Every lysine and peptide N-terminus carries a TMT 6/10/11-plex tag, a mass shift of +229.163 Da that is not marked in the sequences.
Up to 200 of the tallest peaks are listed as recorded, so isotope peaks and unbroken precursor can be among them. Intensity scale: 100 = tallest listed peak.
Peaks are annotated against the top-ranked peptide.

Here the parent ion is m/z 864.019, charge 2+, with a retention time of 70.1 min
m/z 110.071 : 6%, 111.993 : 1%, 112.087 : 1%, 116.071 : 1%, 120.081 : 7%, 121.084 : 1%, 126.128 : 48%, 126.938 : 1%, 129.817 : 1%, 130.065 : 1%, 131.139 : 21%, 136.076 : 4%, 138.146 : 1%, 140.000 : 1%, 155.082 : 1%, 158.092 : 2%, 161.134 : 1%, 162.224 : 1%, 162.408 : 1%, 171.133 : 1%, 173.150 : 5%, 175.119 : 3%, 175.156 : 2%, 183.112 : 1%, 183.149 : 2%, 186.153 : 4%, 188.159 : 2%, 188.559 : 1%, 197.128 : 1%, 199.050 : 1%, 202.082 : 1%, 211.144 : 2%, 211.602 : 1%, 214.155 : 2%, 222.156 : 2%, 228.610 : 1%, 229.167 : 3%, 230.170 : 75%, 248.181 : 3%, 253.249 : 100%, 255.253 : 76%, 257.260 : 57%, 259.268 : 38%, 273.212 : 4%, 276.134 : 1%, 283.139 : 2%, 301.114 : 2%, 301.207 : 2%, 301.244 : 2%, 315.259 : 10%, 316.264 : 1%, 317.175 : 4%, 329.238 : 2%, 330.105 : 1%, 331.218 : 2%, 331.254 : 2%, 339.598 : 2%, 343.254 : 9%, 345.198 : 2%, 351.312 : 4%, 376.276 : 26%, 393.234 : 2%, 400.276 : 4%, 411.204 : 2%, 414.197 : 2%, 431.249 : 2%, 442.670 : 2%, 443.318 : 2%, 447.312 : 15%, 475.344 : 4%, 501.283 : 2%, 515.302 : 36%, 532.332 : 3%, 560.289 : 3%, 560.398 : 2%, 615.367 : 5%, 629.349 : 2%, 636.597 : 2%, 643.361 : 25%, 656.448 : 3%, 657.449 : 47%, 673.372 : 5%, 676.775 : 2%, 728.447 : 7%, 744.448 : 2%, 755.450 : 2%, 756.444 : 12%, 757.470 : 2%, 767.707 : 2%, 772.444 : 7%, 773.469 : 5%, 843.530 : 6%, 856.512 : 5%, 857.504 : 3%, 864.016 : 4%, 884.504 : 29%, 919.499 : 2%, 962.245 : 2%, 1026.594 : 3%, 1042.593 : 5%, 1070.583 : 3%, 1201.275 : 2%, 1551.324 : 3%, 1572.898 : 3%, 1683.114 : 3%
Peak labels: 376.276: y1 | 447.312: y2 | 560.398: y3 | 657.449: y4 | 843.530: y5 | 343.254: b1 | 400.276: b2 | 515.302: b3 | 643.361: b4 | 756.444: b5 | 884.504: b6 | 1070.583: b7 | 315.259: a1 | 615.367: a4 | 728.447: a5 | 856.512: a6 | 1042.593: a7 | 864.016: prec(2+) | 301.114: internal-GDQ | 414.197: internal-GDQI | 230.170: cleaved tag | 126.128: reporter | 131.139: reporter | 316.264: a1+i
Top candidate: IGDQIQWPLAK
Confidence: very high, 99%
Also possible: -
Chemical formula: C75[13C]8H133N17[15N]2O20
Calculated mass: 1726.0183 Da
Explained intensity: 47%
Bonds covered: 10 of 10
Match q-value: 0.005
Taxon: Pisum sativum
Order not fixed by the main ion series: none

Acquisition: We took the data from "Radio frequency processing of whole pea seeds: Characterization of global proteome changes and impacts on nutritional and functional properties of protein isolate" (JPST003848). Derived from Lathyrus oleraceus subsp. oleraceus. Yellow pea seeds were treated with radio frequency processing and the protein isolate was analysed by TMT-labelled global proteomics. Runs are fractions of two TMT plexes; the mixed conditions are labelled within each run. The proteins were cleaved with trypsin. Spectrometer: Q Exactive.